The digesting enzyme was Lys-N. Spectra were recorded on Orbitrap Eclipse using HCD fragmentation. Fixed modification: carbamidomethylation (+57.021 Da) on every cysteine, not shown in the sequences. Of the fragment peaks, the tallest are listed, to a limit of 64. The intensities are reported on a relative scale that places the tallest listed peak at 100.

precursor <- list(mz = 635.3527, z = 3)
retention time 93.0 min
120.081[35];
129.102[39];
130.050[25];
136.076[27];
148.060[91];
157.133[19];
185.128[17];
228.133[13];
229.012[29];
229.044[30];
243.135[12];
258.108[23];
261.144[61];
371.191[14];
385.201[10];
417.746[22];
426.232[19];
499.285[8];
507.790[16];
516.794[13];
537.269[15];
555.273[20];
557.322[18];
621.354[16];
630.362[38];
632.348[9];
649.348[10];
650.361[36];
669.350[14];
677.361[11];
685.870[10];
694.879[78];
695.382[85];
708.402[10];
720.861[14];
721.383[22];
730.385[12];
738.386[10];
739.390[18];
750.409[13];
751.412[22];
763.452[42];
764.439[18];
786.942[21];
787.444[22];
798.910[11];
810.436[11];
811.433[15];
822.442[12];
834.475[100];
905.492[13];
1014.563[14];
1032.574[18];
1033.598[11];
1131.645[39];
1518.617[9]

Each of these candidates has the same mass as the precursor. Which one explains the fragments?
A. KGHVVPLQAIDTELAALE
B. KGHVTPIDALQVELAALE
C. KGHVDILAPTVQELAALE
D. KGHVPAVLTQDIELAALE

Answer C: KGHVDILAPTVQELAALE.

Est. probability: 99%
Interpreted peaks:
148.060	y1
261.144	y2
537.269	b5
650.361	b6
763.452	b7
834.475	b8
417.746	b8++
1032.574	b10
516.794	b10++
1131.645	b11
630.362	b12++
694.879	b13++
751.412	b14++
786.942	b15++
130.050	y1-H2O
243.135	y2-H2O
385.201	y4-H2O
632.348	b6-H2O
1014.563	b10-H2O
507.790	b10-H2O++
557.322	b11-H2O++
621.354	b12-H2O++
685.870	b13-H2O++
157.133	LA-CO internal
185.128	LA internal
228.133	VQ internal
258.108	QE internal
371.191	QEL internal
426.232	PTVQ internal
555.273	PTVQE internal
695.382	b13++ isotope
787.444	b15++ isotope